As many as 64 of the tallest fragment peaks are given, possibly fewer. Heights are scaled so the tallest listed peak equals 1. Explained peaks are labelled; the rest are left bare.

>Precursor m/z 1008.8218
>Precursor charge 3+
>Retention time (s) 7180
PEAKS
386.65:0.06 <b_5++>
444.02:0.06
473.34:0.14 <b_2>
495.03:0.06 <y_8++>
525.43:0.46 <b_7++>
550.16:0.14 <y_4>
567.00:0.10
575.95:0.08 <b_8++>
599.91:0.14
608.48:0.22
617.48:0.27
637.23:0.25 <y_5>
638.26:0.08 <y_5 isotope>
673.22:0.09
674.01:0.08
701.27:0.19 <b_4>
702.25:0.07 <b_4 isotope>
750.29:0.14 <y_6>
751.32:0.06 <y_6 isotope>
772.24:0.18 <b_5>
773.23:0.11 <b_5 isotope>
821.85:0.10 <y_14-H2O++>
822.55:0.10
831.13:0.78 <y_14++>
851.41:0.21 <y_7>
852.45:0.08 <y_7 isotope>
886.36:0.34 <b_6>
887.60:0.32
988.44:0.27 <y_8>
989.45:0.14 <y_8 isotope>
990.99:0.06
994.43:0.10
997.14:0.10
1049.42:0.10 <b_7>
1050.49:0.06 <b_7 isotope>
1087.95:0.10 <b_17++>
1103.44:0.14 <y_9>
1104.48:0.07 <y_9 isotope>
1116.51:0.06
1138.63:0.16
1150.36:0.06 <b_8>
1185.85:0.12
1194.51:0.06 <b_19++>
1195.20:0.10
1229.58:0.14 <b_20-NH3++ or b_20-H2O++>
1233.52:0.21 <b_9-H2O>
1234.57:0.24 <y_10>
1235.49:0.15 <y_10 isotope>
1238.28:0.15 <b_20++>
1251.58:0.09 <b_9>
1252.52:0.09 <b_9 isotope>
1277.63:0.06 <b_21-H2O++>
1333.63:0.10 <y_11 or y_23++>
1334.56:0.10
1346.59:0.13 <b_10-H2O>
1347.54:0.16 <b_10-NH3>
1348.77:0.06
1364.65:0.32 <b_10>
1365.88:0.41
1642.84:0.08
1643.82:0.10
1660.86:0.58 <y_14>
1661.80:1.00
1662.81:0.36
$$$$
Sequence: [TMT6plex]-ENPMANYTTIPTEVMDHTISPFMR [0.99]
Modifications: a TMT 6/10/11-plex tag on the N-terminus; Molecular formula: C129[13C]4H207N32[15N]O41S3; Calculated monoisotopic mass: 3023.4394 Da; Mass error: +1.4 ppm; Cleavages seen: 15 of 23; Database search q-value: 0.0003; Protein match: Sulfotransferase (Sult1a1, E9QNL5)

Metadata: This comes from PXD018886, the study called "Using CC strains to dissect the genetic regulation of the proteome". Sample origin: Mus musculus. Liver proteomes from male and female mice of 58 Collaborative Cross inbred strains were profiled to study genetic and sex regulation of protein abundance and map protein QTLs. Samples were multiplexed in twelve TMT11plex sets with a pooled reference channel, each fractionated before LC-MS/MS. Sample details: material: liver; strain: Collaborative Cross inbred strains (mixed); mixed: 10 Collaborative Cross mice of both sexes plus pooled reference channel. Protein cleavage by trypsin. Acquired on Orbitrap Fusion Lumos with CID. Low-resolution MS/MS; allow 0.5 m/z on fragment masses.